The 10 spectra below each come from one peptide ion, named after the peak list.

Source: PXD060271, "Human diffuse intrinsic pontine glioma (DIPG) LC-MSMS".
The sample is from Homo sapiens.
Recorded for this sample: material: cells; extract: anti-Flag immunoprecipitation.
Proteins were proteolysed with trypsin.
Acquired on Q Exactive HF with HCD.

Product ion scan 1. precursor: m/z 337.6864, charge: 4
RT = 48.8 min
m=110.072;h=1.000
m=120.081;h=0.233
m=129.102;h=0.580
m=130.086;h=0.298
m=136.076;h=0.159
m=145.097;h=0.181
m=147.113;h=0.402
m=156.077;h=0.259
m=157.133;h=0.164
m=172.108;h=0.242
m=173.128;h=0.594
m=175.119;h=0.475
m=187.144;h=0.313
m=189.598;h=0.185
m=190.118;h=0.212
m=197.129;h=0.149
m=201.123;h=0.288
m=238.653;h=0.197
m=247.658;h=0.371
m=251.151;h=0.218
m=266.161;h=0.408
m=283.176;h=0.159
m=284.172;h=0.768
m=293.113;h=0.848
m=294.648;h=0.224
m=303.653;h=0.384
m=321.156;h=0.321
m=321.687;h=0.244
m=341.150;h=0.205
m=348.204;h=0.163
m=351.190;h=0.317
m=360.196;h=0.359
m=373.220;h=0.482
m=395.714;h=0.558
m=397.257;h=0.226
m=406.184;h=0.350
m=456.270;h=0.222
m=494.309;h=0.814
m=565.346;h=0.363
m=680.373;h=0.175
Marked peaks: 110.072 imm(H), 494.309 y4, 284.172 y2, 129.102 y1-H2O, 266.161 y2-H2O, 147.113 y1, 247.658 y4^2, 565.346 y5, 406.184 b4-CH4SO, 130.086 y1-NH3, 321.687 precursor-CH4SO^4, 397.257 y3, 348.204 PIH internal, 283.176 y5^2
Putative peptide: M(+15.99)GQHISLAPIHK (90%)
Backbone bonds with an ion: 5 of 11; Taxon: Homo sapiens

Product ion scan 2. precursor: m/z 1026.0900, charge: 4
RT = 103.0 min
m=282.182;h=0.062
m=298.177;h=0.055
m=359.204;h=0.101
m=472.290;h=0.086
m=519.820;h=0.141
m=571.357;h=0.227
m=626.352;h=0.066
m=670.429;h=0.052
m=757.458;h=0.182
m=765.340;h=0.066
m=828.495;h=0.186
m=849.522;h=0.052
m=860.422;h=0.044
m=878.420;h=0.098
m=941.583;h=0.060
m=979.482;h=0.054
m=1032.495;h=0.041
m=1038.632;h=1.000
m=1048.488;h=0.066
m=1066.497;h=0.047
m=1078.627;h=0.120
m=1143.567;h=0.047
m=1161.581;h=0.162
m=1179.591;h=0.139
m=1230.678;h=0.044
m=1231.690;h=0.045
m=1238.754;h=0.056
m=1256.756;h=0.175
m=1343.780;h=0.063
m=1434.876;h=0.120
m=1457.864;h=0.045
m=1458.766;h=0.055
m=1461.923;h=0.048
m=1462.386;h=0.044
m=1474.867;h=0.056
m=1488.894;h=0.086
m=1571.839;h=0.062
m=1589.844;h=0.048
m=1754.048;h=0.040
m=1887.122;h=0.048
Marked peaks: 1038.632 y10, 571.357 y5, 828.495 y8, 757.458 y7, 1256.756 y24^2, 1161.581 b12-H2O, 519.820 y10^2, 1179.591 b12, 1434.876 y14, 359.204 y3, 878.420 b9, 472.290 y4, 765.340 b8, 626.352 PLSTVQ internal, 1048.488 b11-H2O, 282.182 PLA internal, 1571.839 b16-H2O, 941.583 y9, 1238.754 y12, 298.177 SLP internal, 1458.766 b15-H2O, 979.482 b10, 670.429 y6, 1887.122 y18, 1589.844 b16, 1066.497 b11, 860.422 b9-H2O
Putative peptide: AYGSSGELITSLPISIPLSTVQPNKLPVSIPLASVVLPSR (90%)
Backbone bonds with an ion: 17 of 39; Taxon: Homo sapiens

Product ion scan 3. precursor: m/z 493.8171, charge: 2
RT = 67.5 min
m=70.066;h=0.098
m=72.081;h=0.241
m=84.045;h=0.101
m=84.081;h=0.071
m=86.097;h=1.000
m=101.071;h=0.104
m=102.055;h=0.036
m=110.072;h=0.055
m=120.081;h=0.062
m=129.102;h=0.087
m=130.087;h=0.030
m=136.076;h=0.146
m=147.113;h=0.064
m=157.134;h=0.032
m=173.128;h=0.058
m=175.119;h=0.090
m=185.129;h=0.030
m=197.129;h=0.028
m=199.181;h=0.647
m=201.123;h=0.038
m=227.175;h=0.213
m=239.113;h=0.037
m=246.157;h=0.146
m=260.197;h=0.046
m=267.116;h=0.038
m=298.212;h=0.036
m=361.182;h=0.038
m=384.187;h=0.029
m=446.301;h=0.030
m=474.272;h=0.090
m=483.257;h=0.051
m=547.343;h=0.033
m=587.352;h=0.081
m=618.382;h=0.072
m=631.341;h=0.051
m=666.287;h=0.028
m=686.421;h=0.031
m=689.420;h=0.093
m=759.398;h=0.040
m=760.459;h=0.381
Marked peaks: 86.097 imm(L/I), 199.181 a2, 760.459 y8, 72.081 imm(V), 227.175 b2, 689.420 y7, 129.102 y1-H2O, 618.382 y6, 84.081 imm(K-NH3), 147.113 y1, 260.197 y2, 298.212 b3, 547.343 y5, 157.134 IA-CO internal, 446.301 y4, 185.129 IA internal, 130.087 y1-NH3
Putative peptide: LIAAATSVLK (99%)
Backbone bonds with an ion: 7 of 9; Taxon: Homo sapiens

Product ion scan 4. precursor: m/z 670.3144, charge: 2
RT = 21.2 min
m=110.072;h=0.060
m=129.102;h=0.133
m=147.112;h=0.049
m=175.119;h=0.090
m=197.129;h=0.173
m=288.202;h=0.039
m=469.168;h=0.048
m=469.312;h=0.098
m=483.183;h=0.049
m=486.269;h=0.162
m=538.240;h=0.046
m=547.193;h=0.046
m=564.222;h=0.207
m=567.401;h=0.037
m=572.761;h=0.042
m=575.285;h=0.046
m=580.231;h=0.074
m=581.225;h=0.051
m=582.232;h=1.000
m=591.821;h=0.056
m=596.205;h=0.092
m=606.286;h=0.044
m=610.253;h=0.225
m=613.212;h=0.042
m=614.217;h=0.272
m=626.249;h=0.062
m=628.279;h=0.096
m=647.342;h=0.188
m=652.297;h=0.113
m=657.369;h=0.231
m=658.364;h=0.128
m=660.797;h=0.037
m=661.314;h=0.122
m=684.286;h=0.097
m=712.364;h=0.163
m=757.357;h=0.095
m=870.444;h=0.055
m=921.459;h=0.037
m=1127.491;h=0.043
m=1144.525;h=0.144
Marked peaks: 610.253 b6-H2O, 712.364 y6, 486.269 y4, 129.102 y1-H2O, 661.314 precursor-H2O^2, 483.183 b5-NH3, 147.112 y1, 606.286 y11^2
Putative peptide: QAENGQPEPQNK (90%)
Backbone bonds with an ion: 4 of 11; Taxon: Homo sapiens

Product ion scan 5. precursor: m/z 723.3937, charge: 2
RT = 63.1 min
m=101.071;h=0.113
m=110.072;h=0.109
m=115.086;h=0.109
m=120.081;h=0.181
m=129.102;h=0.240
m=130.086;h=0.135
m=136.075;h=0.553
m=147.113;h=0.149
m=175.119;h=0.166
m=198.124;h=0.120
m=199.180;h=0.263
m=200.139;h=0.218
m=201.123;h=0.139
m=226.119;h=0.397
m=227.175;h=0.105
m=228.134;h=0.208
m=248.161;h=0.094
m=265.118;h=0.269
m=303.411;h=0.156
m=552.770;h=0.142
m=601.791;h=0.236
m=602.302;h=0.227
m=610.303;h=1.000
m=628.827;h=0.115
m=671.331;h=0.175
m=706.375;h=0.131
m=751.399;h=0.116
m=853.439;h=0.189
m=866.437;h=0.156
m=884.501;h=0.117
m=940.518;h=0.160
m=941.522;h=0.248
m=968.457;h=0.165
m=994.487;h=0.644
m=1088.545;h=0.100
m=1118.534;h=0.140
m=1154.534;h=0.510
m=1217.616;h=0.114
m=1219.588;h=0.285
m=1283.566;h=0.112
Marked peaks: 610.303 y12^2, 994.487 y10, 1219.588 y12, 199.180 a2, 129.102 y1-H2O, 601.791 y12-NH3^2, 147.113 y1, 552.770 y11-H2O^2, 130.086 y1-NH3, 751.399 y7, 101.071 imm(Q), 227.175 b2, 248.161 y2
Putative peptide: IIPQGADSTMLATK (90%)
Backbone bonds with an ion: 5 of 13; Taxon: Homo sapiens

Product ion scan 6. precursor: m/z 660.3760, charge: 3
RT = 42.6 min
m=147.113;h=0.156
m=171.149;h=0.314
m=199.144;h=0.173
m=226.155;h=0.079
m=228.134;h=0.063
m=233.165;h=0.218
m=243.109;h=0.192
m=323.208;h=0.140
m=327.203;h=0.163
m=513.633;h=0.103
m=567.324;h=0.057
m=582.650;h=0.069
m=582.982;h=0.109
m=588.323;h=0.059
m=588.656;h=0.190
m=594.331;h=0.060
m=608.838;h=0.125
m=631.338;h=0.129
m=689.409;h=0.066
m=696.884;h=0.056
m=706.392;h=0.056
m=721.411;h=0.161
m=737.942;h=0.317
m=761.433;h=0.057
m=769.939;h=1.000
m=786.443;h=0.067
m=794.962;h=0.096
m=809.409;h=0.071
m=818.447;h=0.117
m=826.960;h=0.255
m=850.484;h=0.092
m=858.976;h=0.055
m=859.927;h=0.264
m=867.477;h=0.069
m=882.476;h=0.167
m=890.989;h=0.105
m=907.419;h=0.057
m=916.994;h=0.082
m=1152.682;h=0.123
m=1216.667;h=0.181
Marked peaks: 769.939 y14^2, 737.942 y14-CH4SO^2, 171.149 a2, 826.960 y15^2, 243.109 QN internal, 1216.667 y11, 199.144 b2, 882.476 y16-NH3^2, 327.203 b3, 721.411 y13^2, 147.113 y1, 323.208 PPK internal, 608.838 y11^2, 818.447 y15-NH3^2, 890.989 y16^2, 794.962 y15-CH4SO^2, 226.155 PK internal, 867.477 b16^2, 689.409 y13-CH4SO^2, 228.134 VQ internal, 594.331 y16^3
Putative peptide: VVQNPPKPVM(+15.99)TTRPTAVK (90%)
Backbone bonds with an ion: 7 of 17; Taxon: Homo sapiens

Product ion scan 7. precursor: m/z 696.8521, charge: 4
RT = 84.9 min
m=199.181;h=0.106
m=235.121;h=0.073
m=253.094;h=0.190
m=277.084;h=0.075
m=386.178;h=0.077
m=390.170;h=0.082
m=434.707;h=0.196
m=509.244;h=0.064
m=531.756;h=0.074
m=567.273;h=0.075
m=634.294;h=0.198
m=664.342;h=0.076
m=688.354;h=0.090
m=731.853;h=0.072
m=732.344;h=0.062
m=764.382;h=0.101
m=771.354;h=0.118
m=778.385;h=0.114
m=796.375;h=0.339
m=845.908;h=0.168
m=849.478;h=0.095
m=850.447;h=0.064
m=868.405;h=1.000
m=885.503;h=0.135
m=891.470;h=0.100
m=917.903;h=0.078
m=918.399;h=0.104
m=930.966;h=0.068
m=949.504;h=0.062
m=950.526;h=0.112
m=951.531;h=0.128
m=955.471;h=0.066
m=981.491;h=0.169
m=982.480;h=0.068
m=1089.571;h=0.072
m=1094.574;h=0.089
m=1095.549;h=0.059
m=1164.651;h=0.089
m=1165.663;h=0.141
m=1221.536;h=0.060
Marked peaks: 868.405 y7, 796.375 b14^2, 634.294 y5, 434.707 y7^2, 253.094 DH internal, 981.491 y8, 845.908 b15^2, 771.354 y6, 1094.574 y9, 390.170 b3, 386.178 y6^2, 277.084 b2, 567.273 b10^2, 531.756 b9^2, 235.121 PH internal, 731.853 b13^2
Putative peptide: M(+15.99)EIVDHALHALTDEVIIPHSGWER (90%)
Backbone bonds with an ion: 11 of 23; Taxon: Homo sapiens

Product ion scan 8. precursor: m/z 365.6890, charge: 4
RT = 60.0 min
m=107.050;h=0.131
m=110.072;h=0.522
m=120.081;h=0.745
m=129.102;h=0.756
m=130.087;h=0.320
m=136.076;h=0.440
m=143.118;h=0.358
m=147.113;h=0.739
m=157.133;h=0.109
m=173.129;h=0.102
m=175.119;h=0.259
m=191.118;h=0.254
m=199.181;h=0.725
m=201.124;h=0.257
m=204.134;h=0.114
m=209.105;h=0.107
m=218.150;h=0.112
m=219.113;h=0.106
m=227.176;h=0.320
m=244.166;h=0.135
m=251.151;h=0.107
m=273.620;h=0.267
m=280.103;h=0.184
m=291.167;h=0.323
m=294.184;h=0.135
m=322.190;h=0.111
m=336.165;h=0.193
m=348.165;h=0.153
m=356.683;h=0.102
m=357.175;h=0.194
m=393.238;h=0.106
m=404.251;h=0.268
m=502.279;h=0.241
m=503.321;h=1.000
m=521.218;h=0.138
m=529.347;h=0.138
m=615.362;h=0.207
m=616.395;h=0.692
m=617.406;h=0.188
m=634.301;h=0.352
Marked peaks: 129.102 y1-H2O, 120.081 imm(F), 147.113 y1, 110.072 imm(H), 136.076 imm(Y), 130.087 y1-NH3, 502.279 y4, 615.362 y5, 294.184 y2, 322.190 IHA internal, 393.238 y7^2
Putative peptide: GEHSYTGIIHAFK (90%)
Backbone bonds with an ion: 5 of 12; Taxon: Homo sapiens

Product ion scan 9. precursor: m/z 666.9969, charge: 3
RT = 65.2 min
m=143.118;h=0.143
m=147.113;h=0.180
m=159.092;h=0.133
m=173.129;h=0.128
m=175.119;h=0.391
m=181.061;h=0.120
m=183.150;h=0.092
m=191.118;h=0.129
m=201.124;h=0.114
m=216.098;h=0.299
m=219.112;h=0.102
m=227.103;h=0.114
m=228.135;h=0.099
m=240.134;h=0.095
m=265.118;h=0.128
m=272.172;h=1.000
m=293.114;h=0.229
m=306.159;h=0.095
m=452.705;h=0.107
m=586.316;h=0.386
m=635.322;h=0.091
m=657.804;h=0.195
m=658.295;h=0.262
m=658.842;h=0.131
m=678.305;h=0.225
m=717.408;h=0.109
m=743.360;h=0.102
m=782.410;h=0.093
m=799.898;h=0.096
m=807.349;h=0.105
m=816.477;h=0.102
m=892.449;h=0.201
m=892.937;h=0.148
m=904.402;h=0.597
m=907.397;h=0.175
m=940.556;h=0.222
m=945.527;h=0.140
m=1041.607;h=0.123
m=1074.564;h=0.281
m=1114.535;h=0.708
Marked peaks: 1114.535 y9, 904.402 y7, 175.119 y1, 216.098 b2, 678.305 y5, 892.449 y15^2, 159.092 imm(W), 452.705 y7^2, 807.349 y6, 743.360 y12^2, 799.898 y13^2, 306.159 y2
Putative peptide: SQGQLNEKPLPEGWEMR (99%)
Backbone bonds with an ion: 9 of 16; Taxon: Homo sapiens

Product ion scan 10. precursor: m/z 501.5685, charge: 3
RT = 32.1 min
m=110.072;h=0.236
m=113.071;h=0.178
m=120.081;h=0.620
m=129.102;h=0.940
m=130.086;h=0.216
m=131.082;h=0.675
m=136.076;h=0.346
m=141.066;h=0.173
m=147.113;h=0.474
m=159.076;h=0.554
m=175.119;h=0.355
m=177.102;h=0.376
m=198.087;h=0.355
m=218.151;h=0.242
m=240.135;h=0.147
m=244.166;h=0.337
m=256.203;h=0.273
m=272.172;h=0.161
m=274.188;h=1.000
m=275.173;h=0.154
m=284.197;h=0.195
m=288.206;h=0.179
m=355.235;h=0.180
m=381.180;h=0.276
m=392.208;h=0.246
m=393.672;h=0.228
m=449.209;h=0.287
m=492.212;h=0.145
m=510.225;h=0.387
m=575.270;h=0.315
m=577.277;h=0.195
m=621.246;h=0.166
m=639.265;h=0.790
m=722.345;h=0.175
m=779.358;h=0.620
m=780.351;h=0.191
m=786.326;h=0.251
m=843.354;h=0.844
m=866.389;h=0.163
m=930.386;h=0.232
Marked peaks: 129.102 y1-H2O, 147.113 y1, 136.076 imm(Y), 449.209 b3, 130.086 y1-NH3, 577.277 b4
Putative peptide: YREQASDTANYGK (90%)
Backbone bonds with an ion: 3 of 12; Taxon: Homo sapiens